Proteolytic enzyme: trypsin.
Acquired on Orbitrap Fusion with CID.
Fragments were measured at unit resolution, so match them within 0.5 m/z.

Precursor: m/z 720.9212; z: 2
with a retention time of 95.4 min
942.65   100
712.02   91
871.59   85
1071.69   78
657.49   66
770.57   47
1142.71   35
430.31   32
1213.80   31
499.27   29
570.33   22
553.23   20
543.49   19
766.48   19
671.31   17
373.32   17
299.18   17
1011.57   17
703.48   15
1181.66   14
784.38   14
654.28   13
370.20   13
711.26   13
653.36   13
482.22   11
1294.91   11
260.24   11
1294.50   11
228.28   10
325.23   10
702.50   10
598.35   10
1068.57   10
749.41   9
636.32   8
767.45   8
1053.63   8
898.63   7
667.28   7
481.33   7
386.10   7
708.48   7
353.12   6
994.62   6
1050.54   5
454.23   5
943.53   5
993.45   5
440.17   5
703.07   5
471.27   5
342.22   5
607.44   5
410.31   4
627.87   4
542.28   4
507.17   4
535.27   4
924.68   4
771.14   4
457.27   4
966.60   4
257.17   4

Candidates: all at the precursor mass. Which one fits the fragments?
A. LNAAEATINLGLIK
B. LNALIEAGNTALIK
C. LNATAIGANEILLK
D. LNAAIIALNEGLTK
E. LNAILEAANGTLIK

LNAAEATINLGLIK, labeled A.

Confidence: 99%
Fragment annotation: 228.28 = b2 | 260.24 = y2 | 299.18 = b3 | 342.22 = a4 | 353.12 = b4-NH3 | 370.20 = b4 | 373.32 = y3 | 430.31 = y4 | 471.27 = a5 | 481.33 = b5-H2O | 482.22 = b5-NH3 | 499.27 = b5 | 542.28 = a6 | 543.49 = y5 | 553.23 = b6-NH3 | 570.33 = b6 | 598.35 = y12-H2O 2+ | 607.44 = y12 2+ | 653.36 = b7-H2O | 654.28 = b7-NH3 | 657.49 = y6 | 671.31 = b7 | 712.02 = p-H2O 2+ | 766.48 = b8-H2O | 770.57 = y7 | 784.38 = b8 | 871.59 = y8 | 898.63 = b9 | 924.68 = y9-H2O | 942.65 = y9 | 943.53 = y9 13C | 993.45 = b10-H2O | 994.62 = b10-NH3 | 1011.57 = b10 | 1050.54 = b11-H2O | 1053.63 = y10-H2O | 1068.57 = b11 | 1071.69 = y10 | 1142.71 = y11 | 1181.66 = b12 | 1213.80 = y12 | 1294.91 = b13